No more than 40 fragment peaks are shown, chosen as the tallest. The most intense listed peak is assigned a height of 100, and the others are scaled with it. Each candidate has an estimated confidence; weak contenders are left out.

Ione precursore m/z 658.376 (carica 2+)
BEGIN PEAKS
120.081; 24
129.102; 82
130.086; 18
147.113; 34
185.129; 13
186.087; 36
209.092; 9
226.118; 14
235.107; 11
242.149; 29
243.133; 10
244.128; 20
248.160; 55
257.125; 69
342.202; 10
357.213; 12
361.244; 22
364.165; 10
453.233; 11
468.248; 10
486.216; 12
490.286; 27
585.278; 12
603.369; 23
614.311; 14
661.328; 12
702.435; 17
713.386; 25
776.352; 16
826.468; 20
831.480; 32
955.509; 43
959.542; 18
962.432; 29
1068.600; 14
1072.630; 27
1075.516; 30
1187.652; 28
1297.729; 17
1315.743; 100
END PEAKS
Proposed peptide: KDLQEVIELTK - firm
Explained intensity: 71% | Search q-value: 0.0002 | Order not shown by the fragments: none
Assignments:
BEGIN PEAKS
120.081; 24 (unassigned)
129.102; 82 (y1-H2O)
130.086; 18 (y1-NH3)
147.113; 34 (y1)
185.129; 13 (unassigned)
186.087; 36 (unassigned)
209.092; 9 (unassigned)
226.118; 14 (b2-H2O)
235.107; 11 (unassigned)
242.149; 29 (int. LQ)
243.133; 10 (int. IE)
244.128; 20 (b2)
248.160; 55 (y2)
257.125; 69 (unassigned)
342.202; 10 (int. EVI)
357.213; 12 (b3)
361.244; 22 (y3)
364.165; 10 (unassigned)
453.233; 11 (unassigned)
468.248; 10 (b4-NH3)
486.216; 12 (int. DLQE)
490.286; 27 (y4)
585.278; 12 (unassigned)
603.369; 23 (y5)
614.311; 14 (b5)
661.328; 12 (unassigned)
702.435; 17 (y6)
713.386; 25 (b6)
776.352; 16 (unassigned)
826.468; 20 (b7)
831.480; 32 (y7)
955.509; 43 (b8)
959.542; 18 (y8)
962.432; 29 (unassigned)
1068.600; 14 (b9)
1072.630; 27 (y9)
1075.516; 30 (unassigned)
1187.652; 28 (y10)
1297.729; 17 (unassigned)
1315.743; 100 (precursor)
END PEAKS

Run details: Proteins were digested with trypsin. These spectra were measured on Orbitrap Fusion Lumos.